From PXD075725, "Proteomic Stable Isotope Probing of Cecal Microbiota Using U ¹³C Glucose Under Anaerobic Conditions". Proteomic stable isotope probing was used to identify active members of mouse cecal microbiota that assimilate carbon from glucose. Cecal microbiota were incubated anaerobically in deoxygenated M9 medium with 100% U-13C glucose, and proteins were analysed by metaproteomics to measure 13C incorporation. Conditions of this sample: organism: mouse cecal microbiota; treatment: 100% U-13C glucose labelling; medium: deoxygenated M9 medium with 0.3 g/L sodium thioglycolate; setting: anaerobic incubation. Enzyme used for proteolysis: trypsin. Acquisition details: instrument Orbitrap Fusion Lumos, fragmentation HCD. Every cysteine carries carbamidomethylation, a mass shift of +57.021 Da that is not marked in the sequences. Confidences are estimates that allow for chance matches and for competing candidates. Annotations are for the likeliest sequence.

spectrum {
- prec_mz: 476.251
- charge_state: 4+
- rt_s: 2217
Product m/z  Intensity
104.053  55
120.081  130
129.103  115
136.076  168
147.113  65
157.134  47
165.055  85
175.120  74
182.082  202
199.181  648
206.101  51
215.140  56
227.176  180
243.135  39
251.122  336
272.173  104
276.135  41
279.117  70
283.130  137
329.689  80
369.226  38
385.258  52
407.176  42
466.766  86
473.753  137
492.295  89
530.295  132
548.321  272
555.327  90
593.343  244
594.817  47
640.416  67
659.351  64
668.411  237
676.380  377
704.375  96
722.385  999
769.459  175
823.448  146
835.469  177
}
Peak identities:
y1-H2O: 129.103
y1: 147.113
y8(2+): 473.753
y9(2+): 530.295
y10(2+): 594.817
Best match: VKEIDEELANLRDTEK
Match confidence: strong, 90%
Competing matches: none close
Mods: none | Chemical formula: C80H136N22O31 | Explained intensity: 8% | Backbone bonds with an ion: 4 of 15 | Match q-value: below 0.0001 | Observed mass: 1900.975 Da | Residues whose order the peaks leave open: V1-E6, A9-E15